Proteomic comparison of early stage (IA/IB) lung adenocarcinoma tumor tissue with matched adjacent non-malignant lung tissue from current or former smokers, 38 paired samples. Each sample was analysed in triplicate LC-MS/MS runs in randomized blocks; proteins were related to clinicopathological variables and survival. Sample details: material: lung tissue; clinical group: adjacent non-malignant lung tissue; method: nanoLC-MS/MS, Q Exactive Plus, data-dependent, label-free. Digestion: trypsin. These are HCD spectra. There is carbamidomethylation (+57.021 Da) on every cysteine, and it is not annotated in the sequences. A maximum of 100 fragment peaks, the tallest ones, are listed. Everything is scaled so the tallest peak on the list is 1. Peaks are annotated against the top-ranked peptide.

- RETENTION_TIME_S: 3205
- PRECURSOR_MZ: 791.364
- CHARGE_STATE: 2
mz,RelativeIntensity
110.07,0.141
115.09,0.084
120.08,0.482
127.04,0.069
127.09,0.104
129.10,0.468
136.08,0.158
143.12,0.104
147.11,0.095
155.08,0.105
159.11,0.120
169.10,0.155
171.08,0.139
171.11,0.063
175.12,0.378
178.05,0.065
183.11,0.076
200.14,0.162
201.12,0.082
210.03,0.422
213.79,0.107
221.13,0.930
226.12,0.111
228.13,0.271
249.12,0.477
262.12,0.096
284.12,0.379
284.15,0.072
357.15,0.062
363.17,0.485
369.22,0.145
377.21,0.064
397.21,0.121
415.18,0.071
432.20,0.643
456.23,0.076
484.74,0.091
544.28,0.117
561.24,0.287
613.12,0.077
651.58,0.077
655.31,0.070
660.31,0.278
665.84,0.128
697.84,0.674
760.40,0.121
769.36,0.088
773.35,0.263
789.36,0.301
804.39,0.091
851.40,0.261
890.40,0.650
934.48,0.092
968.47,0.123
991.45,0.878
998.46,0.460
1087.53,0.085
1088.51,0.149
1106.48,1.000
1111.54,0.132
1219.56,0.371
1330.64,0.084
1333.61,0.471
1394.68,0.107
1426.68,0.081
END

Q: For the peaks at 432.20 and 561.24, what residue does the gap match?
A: The gap amounts to 129.04; the matching residue is glutamate (E) at residue mass 129.04.

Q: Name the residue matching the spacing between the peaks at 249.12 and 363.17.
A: Gap: 114.05 | Match: asparagine (N) | Residue mass: 114.04

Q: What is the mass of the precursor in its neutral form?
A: 1580.713 Da, calculated as (m/z − 1.00728) × 2.

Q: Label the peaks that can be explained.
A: imm(F) at 120.08 | y1 at 175.12 | int NL-CO at 200.14 | a2 at 221.13 | int NL at 228.13 | b2 at 249.12 | int FN at 262.12 | b3 at 363.17 | y3-NH3 at 415.18 | y3 at 432.20 | y4 at 561.24 | y5 at 660.31 | y6 at 789.36 | y7 at 890.40 | y8 at 991.45 | y9 at 1106.48 | y10 at 1219.56 | y11 at 1333.61

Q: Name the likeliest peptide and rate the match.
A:
1. TFNLN(+0.98)TTEVEPCR - 99%

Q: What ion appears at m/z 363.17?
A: The ion b3 accounts for m/z 363.17: the first 3 residues (TFN), charge 1+.

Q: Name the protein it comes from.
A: Laminin subunit alpha-3 (LAMA3, Q16787), residues 2580 to 2592.

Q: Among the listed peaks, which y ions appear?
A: y1, y3, y4, y5, y6, y7, y8, y9, y10 and y11.